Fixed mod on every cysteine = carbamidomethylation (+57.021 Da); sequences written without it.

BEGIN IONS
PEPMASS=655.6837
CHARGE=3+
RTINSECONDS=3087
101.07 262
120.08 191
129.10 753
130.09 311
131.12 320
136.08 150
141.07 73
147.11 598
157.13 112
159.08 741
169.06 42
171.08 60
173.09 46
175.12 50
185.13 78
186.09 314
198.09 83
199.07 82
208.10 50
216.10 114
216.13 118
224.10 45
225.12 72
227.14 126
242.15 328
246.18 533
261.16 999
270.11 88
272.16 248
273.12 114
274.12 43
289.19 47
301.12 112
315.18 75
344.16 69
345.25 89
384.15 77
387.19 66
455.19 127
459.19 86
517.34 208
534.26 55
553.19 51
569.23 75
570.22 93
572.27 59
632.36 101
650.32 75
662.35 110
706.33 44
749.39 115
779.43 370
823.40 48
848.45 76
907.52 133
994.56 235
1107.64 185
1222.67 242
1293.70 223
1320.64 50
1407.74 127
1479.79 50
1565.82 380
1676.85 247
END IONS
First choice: SALQSANADLSKFDTAVVK (99%)
PTMs: none | Formula: C85H141N23O30 | Theoretical neutral mass: 1964.0215 Da | Mass error: +4.0 ppm | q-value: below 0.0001 | Measured neutral mass: 1964.029 Da | Order taken from the database: S1-A2, S5-A6, S11-K12, T15-A16
Peak assignments: 147.11 [y1 +K]; 246.18 [y2 +V]; 345.25 [y3 +V]; 517.34 [y5 +TA]; 632.36 [y6 +D]; 779.43 [y7 +F]; 994.56 [y9 +SK]; 1107.64 [y10 +L]; 1222.67 [y11 +D]; 1293.70 [y12 +A]; 1407.74 [y13 +N]; 1565.82 [y15 +SA]; 159.08 [b2 +SA]; 272.16 [b3 +L]; 129.10 [y1-H2O]; 130.09 [y1-NH3]; 1676.85 [y16-NH3]; 141.07 [b2-H2O]; 157.13 [int AL-CO]; 173.09 [int TA]; 185.13 [int AL]; 186.09 [int AN]; 198.09 [int QS-H2O]; 216.10 [int QS]; 216.13 [int SK]; 242.15 [int LQ]; 273.12 [int SAN]; 301.12 [int NAD]; 344.16 [int SANA]; 387.19 [int ADLS]; 101.07 [Q immonium]; 120.08 [F immonium]

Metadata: Experimental condition: material: cell pellet. Cleaved with trypsin. Data were collected on Q Exactive.